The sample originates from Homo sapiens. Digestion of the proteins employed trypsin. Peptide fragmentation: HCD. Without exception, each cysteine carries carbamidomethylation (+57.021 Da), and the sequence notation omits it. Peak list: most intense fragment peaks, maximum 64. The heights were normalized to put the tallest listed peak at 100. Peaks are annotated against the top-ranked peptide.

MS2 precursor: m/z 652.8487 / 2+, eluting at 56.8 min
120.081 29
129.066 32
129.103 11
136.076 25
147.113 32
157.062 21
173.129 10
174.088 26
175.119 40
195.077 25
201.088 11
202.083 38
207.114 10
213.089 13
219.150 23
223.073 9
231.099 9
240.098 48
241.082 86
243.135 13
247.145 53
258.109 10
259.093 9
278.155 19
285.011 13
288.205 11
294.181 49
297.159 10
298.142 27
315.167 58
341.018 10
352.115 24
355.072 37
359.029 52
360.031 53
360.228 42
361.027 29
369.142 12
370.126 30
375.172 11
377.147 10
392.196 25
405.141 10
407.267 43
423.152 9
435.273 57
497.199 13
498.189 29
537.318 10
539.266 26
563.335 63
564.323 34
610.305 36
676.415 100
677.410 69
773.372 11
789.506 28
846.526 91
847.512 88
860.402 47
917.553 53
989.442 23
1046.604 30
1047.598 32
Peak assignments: y1 +R = 175.119 | y2 +L = 288.205 | y3 +F = 435.273 | y4 +Q = 563.335 | y5 +L = 676.415 | y6 +L = 789.506 | y7 +G = 846.526 | y8 +A = 917.553 | y9 +E = 1046.604 | b2 +EQ(deam) = 259.093 | b2-H2O = 241.082 | b3-H2O = 370.126 | b5-H2O = 498.189 | a2 = 231.099 | int. EAG-H2O = 240.098 | int. EAG = 258.109 | immonium F = 120.081
Assignment: EQ(deam)EAGLLQFLR (0.80); alternatively EQEAGLLQFLR at M+1 (0.15)
Source protein: Hsp70-binding protein 1 (HSPBP1, Q9NZL4) | Protein positions: 218-228 | Organism: Homo sapiens | Precursor neutral mass: 1303.683 Da